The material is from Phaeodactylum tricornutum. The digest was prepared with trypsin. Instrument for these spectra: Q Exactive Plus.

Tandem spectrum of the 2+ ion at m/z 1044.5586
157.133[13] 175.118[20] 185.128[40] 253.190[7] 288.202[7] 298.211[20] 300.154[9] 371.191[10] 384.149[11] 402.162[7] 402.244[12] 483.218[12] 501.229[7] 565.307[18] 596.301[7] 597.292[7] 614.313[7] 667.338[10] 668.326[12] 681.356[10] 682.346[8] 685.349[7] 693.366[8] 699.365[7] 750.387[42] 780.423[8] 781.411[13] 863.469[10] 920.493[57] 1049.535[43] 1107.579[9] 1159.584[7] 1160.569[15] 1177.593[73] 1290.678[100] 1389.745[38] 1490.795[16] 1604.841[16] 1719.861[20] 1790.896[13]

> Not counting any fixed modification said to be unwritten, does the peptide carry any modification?
No reportable modification.

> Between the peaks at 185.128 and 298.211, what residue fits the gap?
The gap is 113.083, which matches leucine or isoleucine (L/I), residue mass 113.084.

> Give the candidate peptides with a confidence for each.
IAIADNTVIQEGLGQYNIR - high

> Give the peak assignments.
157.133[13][a2] 175.118[20][y1] 185.128[40][b2] 253.190[7][n/a] 288.202[7][y2] 298.211[20][b3] 300.154[9][internal IAD] 371.191[10][internal IQE] 384.149[11][n/a] 402.162[7][internal ADNT] 402.244[12][y3] 483.218[12][n/a] 501.229[7][n/a] 565.307[18][y4] 596.301[7][n/a] 597.292[7][n/a] 614.313[7][n/a] 667.338[10][n/a] 668.326[12][n/a] 681.356[10][b7-H2O] 682.346[8][n/a] 685.349[7][n/a] 693.366[8][y5] 699.365[7][b7] 750.387[42][y6] 780.423[8][b8-H2O] 781.411[13][b8-NH3] 863.469[10][y7] 920.493[57][y8] 1049.535[43][y9] 1107.579[9][n/a] 1159.584[7][y10-H2O] 1160.569[15][y10-NH3] 1177.593[73][y10] 1290.678[100][y11] 1389.745[38][y12] 1490.795[16][y13] 1604.841[16][y14] 1719.861[20][y15] 1790.896[13][y16]

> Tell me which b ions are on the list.
b2, b3 and b7.

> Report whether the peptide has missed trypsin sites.
No, none.

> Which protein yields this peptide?
60S ribosomal protein L7 (PTTT1_LOCUS23247, A0A8J9T5X0), residues 156 to 174.

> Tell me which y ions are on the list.
y1, y2, y3, y4, y5, y6, y7, y8, y9, y10, y11, y12, y13, y14, y15 and y16.